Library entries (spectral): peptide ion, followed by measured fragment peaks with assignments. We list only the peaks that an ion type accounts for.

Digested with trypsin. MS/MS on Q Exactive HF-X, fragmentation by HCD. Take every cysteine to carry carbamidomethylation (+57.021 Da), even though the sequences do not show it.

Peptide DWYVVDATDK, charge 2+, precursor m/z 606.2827
84.081 267 imm K-NH3
129.103 394 y1-H2O
130.087 142 y1-NH3
136.076 753 imm Y
147.113 281 y1
262.140 111 y2
274.119 999 a2
284.103 234 b2-H2O
302.114 830 b2
363.189 160 y3
434.226 197 y4
465.177 132 b3
549.247 194 y5
648.320 400 y6
747.389 366 y7
910.452 463 y8
How sure: 99%

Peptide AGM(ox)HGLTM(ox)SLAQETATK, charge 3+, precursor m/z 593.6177
129.102 343 y1-H2O
130.086 102 y1-NH3
147.113 199 y1
248.160 118 y2
416.176 112 b8^2
420.245 180 y4
450.689 195 b9-H2O^2
459.693 137 b9^2
549.289 217 y5
583.264 122 b6
660.322 160 y6-NH3
666.304 128 b7-H2O
677.346 321 y6
684.313 128 b7
731.360 125 y7-NH3
748.382 999 y7
861.472 101 y8
900.370 173 b9-H2O
918.378 187 b9
948.499 181 y9
How sure: 99%